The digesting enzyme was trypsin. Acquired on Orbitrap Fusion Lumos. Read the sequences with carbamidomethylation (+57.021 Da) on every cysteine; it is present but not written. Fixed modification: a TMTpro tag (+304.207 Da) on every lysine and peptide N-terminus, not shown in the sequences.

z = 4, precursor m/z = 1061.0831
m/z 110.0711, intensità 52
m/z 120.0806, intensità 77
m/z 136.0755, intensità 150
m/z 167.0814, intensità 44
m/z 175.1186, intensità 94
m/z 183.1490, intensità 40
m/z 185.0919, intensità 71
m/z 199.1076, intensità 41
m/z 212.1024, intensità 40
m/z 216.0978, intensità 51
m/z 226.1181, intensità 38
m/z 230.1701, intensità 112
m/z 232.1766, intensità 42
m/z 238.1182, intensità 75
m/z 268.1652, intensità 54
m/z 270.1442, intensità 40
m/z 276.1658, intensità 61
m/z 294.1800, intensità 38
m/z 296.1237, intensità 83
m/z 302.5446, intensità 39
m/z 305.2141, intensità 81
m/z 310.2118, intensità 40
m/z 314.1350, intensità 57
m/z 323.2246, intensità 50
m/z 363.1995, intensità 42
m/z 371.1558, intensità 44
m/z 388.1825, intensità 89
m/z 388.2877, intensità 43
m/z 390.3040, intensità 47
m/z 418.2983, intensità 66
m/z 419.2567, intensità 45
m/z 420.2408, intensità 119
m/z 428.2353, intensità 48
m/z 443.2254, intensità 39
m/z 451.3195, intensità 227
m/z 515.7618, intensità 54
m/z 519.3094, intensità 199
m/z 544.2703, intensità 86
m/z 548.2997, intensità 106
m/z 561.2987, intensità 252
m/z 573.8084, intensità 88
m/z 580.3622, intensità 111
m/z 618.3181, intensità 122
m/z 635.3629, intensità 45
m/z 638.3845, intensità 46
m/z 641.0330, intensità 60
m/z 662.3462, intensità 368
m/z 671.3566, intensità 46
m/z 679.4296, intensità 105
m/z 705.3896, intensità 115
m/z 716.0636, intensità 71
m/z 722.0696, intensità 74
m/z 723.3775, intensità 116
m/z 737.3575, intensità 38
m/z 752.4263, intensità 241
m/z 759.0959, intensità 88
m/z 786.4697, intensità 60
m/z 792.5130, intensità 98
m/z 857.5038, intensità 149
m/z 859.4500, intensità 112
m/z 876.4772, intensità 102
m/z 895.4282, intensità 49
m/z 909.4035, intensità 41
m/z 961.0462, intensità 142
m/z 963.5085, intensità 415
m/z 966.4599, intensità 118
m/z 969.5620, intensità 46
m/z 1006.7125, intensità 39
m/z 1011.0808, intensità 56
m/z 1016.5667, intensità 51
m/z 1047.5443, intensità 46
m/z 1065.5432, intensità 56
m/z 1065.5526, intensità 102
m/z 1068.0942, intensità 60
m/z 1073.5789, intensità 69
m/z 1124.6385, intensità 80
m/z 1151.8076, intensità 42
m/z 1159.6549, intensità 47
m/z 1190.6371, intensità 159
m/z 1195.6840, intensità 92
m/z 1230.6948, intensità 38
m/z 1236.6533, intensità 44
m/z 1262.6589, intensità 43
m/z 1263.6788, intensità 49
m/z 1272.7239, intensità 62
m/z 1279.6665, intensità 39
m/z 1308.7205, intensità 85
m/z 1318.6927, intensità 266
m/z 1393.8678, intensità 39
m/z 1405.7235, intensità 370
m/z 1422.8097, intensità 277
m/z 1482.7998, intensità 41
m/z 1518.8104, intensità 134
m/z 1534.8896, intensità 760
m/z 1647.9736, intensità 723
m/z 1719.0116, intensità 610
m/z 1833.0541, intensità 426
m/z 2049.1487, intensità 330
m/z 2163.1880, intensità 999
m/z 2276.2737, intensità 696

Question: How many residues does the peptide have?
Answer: Its length is 37 residues.

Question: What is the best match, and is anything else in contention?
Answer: NEPVDRPPVLLIANSQNILATYLSGAQVSTITPTSTR
Conf.: confident, 99%
Alternatives: n/a

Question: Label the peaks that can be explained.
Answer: y1 +R at 175.1186 | y2 +T at 276.1658 | y3 +S at 363.1995 | y5 +PT at 561.2987 | y6 +T at 662.3462 | y8 +TI at 876.4772 | y9 +S at 963.5085 | y11 +QV at 1190.6371 | y13 +GA at 1318.6927 | y14 +S at 1405.7235 | y15 +L at 1518.8104 | b1 +N at 419.2567 | b2 +E at 548.2997 | b5 +PVD at 859.4500 | b9 at 1308.7205 | b11 +LL at 1534.8896 | b12 +I at 1647.9736 | b13 +A at 1719.0116 | b14 +N at 1833.0541 | y5-NH3 at 544.2703 | internal TP at 199.1076 | internal SQ at 216.0978 | internal PPV at 294.1800 | internal PVL at 310.2118 | internal SQNI at 443.2254 | immonium Y at 136.0755 | intact tag at 305.2141